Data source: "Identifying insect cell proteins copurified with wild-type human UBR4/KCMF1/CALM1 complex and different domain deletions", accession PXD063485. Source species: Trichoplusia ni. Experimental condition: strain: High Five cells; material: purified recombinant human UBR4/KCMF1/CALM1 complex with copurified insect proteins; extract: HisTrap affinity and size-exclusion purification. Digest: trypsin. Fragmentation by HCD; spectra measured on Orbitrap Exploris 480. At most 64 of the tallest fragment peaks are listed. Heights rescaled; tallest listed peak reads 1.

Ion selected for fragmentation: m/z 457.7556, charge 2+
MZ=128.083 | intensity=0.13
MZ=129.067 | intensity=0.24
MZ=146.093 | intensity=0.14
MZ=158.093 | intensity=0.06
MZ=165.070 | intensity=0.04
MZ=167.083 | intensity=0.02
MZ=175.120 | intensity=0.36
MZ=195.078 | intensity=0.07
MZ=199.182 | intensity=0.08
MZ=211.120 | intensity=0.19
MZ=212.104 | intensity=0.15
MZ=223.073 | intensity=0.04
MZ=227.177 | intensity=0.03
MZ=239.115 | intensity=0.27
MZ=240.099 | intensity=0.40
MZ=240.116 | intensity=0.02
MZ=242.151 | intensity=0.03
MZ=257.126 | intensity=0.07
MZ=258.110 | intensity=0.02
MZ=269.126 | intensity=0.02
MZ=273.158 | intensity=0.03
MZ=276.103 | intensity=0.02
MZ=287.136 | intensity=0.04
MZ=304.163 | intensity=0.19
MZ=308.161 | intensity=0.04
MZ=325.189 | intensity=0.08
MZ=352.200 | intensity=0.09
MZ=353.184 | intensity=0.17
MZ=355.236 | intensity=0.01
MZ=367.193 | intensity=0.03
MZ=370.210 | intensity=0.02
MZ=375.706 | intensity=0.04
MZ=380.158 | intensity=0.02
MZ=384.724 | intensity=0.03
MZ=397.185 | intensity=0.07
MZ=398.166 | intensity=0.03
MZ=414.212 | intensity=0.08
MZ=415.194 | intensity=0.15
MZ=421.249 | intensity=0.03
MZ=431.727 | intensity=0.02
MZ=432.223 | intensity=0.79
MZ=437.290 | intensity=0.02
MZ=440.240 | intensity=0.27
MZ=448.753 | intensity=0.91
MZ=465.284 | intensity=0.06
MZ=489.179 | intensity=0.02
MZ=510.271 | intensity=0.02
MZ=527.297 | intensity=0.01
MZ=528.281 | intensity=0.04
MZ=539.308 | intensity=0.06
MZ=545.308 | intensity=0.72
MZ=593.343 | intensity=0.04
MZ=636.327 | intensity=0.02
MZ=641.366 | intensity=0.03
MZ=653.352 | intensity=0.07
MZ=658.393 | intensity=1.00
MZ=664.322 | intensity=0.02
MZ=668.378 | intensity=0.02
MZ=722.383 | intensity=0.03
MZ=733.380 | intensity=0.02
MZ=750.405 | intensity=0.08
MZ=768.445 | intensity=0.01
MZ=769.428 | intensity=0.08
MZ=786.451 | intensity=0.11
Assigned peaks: 158.093 y1-NH3, 175.120 y1, 199.182 internal LI-CO, 227.177 internal LI, 239.115 b2-H2O, 240.099 b2-NH3, 242.151 internal QL, 257.126 b2, 258.110 internal QE, 273.158 y4 2+, 287.136 y2-NH3, 304.163 y2, 352.200 b3-H2O, 353.184 b3-NH3, 355.236 internal QLI, 370.210 b3, 384.724 y6-H2O 2+, 414.212 y3-H2O, 415.194 y3-NH3, 432.223 y3, 448.753 p-H2O 2+, 465.284 b4-H2O, 527.297 y4-H2O, 528.281 y4-NH3, 545.308 y4, 593.343 b5-H2O, 641.366 y5-NH3, 658.393 y5, 722.383 b6-H2O, 768.445 y6-H2O, 769.428 y6-NH3, 786.451 y6
Candidate: QQLIQER
Posterior probability: 99%
Other contenders: n/a
Formula: C38H67N13O13 | Monoisotopic mass: 913.4981 Da | Precursor error: -1.6 ppm | Share of listed intensity explained: 74% | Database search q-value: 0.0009 | Taxon: Trichoplusia ni | Neutral mass: 913.497 Da | Stretches of unproven order: none